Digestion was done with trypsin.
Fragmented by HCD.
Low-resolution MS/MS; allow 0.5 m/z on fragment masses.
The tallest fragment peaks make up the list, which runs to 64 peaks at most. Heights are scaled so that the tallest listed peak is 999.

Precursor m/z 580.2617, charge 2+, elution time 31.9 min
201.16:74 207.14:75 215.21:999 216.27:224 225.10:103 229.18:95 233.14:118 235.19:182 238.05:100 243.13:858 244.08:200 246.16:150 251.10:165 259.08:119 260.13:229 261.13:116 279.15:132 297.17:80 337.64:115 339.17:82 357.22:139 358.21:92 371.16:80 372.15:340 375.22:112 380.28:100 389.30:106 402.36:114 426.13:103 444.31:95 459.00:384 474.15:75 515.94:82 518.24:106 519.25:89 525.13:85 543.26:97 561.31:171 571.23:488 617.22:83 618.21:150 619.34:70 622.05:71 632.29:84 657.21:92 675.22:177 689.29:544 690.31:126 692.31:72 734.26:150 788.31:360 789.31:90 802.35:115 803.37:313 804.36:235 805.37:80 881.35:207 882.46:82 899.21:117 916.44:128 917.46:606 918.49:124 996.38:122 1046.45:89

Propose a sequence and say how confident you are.
YDFSEEEIK, very strong, 99%

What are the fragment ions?
243.13 = y2-NH3, 251.10 = a2, 260.13 = y2, 279.15 = b2, 371.16 = y3-H2O, 372.15 = y3-NH3, 389.30 = y3, 426.13 = b3, 518.24 = y4, 571.23 = precursor-H2O++, 734.26 = y6, 881.35 = y7, 882.46 = y7 M+1, 996.38 = y8

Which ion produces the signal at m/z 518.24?
m/z 518.24 is y4: the last 4 residues (EEIK), charge 1+.